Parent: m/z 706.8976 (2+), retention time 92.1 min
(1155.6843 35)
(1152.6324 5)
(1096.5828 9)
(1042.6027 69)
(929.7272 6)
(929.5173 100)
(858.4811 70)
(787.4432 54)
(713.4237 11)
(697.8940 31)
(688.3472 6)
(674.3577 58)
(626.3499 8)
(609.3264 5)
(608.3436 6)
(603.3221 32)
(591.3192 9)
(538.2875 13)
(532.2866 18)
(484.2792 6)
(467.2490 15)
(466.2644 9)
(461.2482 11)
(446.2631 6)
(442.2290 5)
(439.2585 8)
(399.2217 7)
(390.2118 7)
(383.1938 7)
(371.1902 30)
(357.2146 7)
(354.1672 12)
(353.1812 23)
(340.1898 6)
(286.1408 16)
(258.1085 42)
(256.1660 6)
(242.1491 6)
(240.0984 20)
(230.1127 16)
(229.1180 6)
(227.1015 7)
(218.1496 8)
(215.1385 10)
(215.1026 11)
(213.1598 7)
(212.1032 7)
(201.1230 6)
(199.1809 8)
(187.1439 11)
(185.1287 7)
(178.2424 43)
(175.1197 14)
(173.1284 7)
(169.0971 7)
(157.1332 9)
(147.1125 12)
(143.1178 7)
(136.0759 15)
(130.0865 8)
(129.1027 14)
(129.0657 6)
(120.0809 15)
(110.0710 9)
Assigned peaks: 175.1197 = y(1) +R | 390.2118 = y(4) +GAS | 461.2482 = y(5) +A | 532.2866 = y(6) +A | 603.3221 = y(7) +A | 674.3577 = y(8) +A | 787.4432 = y(9) +L | 858.4811 = y(10) +A | 929.5173 = y(11) +A | 1042.6027 = y(12) +I | 1155.6843 = y(13) +I | 258.1085 = b(2) +QE | 371.1902 = b(3) +I | 484.2792 = b(4) +I | 626.3499 = b(6) +AA | 240.0984 = b(2)-H2O | 353.1812 = b(3)-H2O | 354.1672 = b(3)-NH3 | 466.2644 = b(4)-H2O | 467.2490 = b(4)-NH3 | 538.2875 = b(5)-NH3 | 608.3436 = b(6)-H2O | 609.3264 = b(6)-NH3 | 230.1127 = a(2) | 697.8940 = precursor-H2O^2+ | 129.0657 = internal AG | 157.1332 = internal IA-CO | 185.1287 = internal IA | 256.1660 = internal IAA
Leading candidate: QEIIAALAAAAGASR
ID confidence: 99%
Mods: none | Formula: C60H105N19O20 | Calculated mass: 1411.7783 Da | Error: +1.6 ppm | Explained intensity: 69% | Backbone bonds with an ion: 11 of 14 | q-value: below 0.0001

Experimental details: Organism: Moorella thermoacetica ATCC 39073. Experimental condition: strain: ATCC 39073. Peptides were produced with trypsin as the protease. Note that the data were acquired on Orbitrap Fusion Lumos with HCD fragmentation.